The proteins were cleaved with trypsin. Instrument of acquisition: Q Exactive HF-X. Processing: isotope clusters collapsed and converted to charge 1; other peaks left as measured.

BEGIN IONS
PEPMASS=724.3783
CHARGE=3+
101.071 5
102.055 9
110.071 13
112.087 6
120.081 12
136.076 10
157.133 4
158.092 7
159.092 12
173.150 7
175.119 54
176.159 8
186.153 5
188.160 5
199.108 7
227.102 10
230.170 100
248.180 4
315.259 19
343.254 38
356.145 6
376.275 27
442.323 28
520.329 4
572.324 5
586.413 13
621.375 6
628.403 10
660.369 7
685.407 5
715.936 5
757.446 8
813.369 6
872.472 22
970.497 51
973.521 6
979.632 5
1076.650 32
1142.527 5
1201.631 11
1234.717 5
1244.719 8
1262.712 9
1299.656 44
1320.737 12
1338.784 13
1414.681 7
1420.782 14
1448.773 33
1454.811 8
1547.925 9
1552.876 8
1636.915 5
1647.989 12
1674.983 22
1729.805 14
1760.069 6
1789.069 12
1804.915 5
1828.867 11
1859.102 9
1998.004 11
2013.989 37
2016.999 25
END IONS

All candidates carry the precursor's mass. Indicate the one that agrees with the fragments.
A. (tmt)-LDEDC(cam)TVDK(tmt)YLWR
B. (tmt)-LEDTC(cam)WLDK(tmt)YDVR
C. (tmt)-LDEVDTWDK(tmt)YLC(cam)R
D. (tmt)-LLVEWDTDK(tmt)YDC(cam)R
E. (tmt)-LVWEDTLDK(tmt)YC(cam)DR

E: (tmt)-LVWEDTLDK(tmt)YC(cam)DR. The number of matched b and y ions is 3 for A, 3 for B, 3 for C, 5 for D and 13 for E.

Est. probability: 0.99
Ion assignments:
cleaved tag: 230.170
y1: 175.119
y5: 970.497
y8: 1299.656
b1: 343.254
b2: 442.323
b5: 872.472
a1: 315.259
y11: 1729.805
imm(W): 159.092
b8: 1201.631
y12: 1828.867
b3: 628.403
imm(Y): 136.076
imm(E): 102.055
b4: 757.446
y1-NH3: 158.092
y9: 1414.681
b6: 973.521
imm(R-NH3): 112.087